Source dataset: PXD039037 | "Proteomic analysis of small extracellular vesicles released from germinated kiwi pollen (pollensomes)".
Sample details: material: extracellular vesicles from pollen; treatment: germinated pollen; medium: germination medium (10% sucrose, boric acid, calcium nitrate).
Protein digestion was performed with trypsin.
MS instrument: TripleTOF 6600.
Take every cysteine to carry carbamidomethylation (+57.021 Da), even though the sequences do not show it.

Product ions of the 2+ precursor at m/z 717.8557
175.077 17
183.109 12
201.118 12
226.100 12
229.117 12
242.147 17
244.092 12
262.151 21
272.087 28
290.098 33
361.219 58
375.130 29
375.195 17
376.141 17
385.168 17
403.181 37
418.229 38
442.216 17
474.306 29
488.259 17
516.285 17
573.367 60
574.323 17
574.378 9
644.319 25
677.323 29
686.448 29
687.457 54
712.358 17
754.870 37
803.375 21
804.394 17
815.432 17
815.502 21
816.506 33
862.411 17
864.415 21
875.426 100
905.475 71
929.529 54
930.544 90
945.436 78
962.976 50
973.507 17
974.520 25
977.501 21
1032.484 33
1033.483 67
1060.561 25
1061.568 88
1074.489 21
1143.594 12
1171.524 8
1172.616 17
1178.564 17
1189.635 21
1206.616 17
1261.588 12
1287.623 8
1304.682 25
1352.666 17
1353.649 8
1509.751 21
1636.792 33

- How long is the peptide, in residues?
  Peptide length = 12 residues.

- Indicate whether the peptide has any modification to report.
  No, none.

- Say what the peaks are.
  y2 at 262.15; y3 at 361.22; y4 at 474.31; y5 at 573.37; y6 at 686.45; y7 at 815.50; y8 at 929.53; y9 at 1060.56; b3 at 375.13; b9 at 1074.49

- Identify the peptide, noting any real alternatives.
  MDQMNEIVIVSR (0.99)

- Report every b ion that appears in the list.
  b3 and b9.

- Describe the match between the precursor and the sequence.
  Theoretical m/z = 717.8576, thus error = -2.7 ppm.

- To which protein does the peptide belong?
  Eukaryotic translation initiation factor 3 subunit M (CEY00_Acc02296, A0A2R6RYP2), residues 348 to 359; it is shared, with other genes numbering 1.

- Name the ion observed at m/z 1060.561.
  Identity of m/z 1060.561: y9 - the last 9 residues (MNEIVIVSR), charge 1+.